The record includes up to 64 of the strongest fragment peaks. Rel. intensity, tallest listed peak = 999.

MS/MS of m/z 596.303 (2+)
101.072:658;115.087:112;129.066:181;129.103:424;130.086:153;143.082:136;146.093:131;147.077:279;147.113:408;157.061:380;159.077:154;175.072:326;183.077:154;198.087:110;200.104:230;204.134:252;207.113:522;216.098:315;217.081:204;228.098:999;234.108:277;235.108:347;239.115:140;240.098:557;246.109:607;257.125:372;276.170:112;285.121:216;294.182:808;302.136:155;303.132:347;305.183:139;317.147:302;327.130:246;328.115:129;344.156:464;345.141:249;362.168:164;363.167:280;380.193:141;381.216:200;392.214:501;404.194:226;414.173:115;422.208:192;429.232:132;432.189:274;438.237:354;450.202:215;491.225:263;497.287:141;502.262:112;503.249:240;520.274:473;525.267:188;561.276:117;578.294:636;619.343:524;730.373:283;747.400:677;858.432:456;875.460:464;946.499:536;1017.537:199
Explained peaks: 147.113 y1 | 204.134 y2 | 305.183 y3 | 392.214 y4 | 520.274 y5 | 619.343 y6 | 747.400 y7 | 875.460 y8 | 438.237 y8++ | 946.499 y9 | 1017.537 y10 | 175.072 b2 | 246.109 b3 | 317.147 b4 | 129.103 y1-H2O | 130.086 y1-NH3 | 502.262 y5-H2O | 503.249 y5-NH3 | 730.373 y7-NH3 | 858.432 y8-NH3 | 429.232 y8-H2O++ | 157.061 b2-H2O | 228.098 b3-H2O | 147.077 a2 | 115.087 int AA-CO | 143.082 int AA | 159.077 int SA | 198.087 int QS-H2O | 200.104 int AQ | 216.098 int QS | 257.125 int QQ | 101.072 immonium Q
Putative peptide: SSAAQQVQSTGK, 99%
Mods: none
Chemical formula: C47H82N16O20
Monoisotopic mass: 1190.5891 Da
Bonds covered: 10 of 11
Protein: Ubiquinone biosynthesis protein (COQ9, A0A8V0ZV16)
Location: 282-293
Protein's organism: Gallus gallus
Precursor neutral mass: 1190.591 Da
Order not fixed by the main ion series: none

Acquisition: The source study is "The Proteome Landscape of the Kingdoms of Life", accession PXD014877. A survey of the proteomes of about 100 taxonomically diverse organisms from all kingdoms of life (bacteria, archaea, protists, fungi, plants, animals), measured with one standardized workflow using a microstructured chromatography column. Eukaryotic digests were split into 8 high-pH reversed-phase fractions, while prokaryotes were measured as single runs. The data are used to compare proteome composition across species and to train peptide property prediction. Proteins were cut into peptides with trypsin. These are HCD spectra acquired on Q Exactive.